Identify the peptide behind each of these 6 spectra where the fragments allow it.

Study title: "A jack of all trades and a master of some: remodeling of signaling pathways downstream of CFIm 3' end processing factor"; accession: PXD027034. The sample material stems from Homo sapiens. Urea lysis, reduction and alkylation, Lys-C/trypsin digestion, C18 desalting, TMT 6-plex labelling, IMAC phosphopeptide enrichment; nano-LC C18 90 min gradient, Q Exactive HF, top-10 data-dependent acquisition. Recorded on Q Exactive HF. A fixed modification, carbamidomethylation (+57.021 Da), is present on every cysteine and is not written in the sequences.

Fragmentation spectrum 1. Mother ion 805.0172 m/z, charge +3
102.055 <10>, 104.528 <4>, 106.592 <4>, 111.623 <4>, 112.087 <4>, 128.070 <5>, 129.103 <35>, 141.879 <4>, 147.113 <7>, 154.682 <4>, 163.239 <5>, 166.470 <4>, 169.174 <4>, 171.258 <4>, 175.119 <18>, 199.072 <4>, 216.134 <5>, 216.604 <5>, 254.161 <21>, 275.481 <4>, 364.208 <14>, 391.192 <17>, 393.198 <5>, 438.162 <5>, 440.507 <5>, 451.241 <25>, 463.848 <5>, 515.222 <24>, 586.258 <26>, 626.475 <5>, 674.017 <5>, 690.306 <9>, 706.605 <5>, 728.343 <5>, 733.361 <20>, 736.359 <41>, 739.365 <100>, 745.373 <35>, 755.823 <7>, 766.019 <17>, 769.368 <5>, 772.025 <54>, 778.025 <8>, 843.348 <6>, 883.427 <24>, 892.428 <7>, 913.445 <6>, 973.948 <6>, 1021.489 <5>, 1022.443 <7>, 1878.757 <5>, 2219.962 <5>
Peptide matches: unassigned

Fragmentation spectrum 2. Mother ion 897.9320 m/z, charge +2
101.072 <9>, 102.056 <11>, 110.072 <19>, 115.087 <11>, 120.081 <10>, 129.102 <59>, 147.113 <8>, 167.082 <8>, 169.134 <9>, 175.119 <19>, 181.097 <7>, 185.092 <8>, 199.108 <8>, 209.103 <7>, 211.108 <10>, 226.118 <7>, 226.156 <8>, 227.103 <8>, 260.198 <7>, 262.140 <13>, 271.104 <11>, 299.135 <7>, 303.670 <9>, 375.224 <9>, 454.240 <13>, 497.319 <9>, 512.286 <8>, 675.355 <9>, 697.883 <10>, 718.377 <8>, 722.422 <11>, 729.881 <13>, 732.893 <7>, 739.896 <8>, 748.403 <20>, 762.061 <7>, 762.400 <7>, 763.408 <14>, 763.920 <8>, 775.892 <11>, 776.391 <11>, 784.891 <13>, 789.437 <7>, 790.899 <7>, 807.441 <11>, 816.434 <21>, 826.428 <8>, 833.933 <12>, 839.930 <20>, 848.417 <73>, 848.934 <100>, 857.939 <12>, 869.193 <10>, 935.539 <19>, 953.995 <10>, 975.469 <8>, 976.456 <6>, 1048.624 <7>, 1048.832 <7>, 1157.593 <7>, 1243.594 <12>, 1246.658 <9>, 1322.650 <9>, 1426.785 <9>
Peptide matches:
  SNS(+79.97)QSYIGRPIHLDK | tentative
  S(+79.97)NSQSYIGRPIHLDK | doubtful
  SNSQS(+79.97)YIGRPIHLDK | doubtful
The site of the modification is ambiguous.
Annotation for the first candidate: 101.072 -> immonium Q | 110.072 -> immonium H | 129.102 -> y1-H2O | 147.113 -> y1 | 262.140 -> y2 | 271.104 -> b3-H3PO4 | 375.224 -> y3 | 512.286 -> y4 | 718.377 -> b13-H3PO4^2+ | 722.422 -> y6 | 748.403 -> y13-H3PO4^2+ | 775.892 -> b14-H3PO4^2+ | 776.391 -> b14-H3PO4^2+ isotope | 848.934 -> p-H3PO4^2+ | 935.539 -> y8 | 975.469 -> b9-H3PO4 | 976.456 -> b9-H3PO4 isotope | 1048.624 -> y9 | 1322.650 -> b12-H3PO4 | 1426.785 -> y12

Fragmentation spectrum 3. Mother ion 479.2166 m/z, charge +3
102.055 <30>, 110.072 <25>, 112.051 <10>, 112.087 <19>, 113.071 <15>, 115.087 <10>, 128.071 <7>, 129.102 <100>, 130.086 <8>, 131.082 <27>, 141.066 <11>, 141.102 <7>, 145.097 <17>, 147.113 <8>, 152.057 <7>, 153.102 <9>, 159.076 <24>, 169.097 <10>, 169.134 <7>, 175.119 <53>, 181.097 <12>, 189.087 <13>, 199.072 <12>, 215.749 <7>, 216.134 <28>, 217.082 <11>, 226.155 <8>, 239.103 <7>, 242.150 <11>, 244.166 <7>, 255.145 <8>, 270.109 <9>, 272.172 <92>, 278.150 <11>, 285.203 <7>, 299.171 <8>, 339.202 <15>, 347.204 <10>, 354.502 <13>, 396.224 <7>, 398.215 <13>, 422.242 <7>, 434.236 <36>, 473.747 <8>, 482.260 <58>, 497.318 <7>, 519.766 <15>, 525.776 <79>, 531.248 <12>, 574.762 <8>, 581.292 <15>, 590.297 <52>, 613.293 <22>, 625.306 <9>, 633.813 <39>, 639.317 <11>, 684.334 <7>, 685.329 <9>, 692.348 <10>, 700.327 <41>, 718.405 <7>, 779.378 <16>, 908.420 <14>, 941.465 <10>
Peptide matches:
  ASESPARGPSGS(+79.97)PR | fairly confident
  ASESPARGPS(+79.97)GSPR | doubtful
The site of the modification is ambiguous.
Annotation for the first candidate: 102.055 -> immonium E | 112.087 -> immonium R-NH3 | 131.082 -> a2 | 141.066 -> b2-H2O | 141.102 -> internal-PA-CO | 159.076 -> b2 | 169.097 -> internal-PA | 175.119 -> y1 | 189.087 -> internal-SE-CO | 199.072 -> internal-SE-H2O | 217.082 -> internal-SE | 255.145 -> y2-NH3 | 270.109 -> b3-H2O | 272.172 -> y2 | 398.215 -> y4-H3PO4 | 482.260 -> y10-H3PO4^2+ | 525.776 -> y11-H3PO4^2+ | 531.248 -> y10^2+ | 574.762 -> y11^2+ | 590.297 -> y12-H3PO4^2+ | 633.813 -> y13-H3PO4^2+ | 639.317 -> y7-H3PO4

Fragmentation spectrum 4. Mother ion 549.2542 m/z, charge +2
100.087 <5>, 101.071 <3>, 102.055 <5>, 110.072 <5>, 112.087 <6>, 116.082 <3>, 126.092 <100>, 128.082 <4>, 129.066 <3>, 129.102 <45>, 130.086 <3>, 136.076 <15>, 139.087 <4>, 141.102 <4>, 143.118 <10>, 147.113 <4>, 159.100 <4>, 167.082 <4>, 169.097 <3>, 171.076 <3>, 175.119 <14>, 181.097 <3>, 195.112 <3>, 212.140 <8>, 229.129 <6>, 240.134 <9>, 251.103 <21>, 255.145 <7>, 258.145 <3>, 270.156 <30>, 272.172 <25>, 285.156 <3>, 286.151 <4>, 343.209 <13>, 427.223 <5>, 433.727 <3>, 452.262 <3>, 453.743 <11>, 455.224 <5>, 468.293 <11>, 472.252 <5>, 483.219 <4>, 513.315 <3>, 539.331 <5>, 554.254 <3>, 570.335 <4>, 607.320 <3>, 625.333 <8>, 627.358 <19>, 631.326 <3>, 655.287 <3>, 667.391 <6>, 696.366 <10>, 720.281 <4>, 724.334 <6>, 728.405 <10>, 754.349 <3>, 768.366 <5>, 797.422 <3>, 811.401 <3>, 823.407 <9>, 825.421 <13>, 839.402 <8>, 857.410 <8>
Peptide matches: unidentified

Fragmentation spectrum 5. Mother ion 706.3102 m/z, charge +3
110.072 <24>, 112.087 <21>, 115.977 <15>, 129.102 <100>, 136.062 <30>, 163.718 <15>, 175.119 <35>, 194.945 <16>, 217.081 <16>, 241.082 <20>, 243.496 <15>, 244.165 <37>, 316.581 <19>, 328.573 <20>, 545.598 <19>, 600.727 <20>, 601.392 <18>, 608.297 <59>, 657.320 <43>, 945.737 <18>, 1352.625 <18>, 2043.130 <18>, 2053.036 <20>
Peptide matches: none found

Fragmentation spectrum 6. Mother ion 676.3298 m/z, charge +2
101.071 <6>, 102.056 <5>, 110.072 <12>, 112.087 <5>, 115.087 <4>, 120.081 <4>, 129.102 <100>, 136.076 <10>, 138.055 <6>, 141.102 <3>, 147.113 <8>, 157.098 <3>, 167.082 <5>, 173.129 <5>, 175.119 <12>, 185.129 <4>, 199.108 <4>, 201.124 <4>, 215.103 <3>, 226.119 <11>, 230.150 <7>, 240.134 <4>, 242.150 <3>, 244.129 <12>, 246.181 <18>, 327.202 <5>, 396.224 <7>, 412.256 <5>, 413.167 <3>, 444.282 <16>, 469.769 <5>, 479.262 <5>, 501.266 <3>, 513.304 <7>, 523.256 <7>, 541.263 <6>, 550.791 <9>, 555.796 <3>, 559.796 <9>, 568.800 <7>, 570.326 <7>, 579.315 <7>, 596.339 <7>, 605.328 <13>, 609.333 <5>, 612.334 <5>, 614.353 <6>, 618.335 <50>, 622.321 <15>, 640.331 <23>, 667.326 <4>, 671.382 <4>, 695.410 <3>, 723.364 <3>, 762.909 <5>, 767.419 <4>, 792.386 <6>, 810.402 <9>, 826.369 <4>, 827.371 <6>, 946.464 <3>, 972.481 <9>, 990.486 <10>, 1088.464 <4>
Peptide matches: no peptide assigned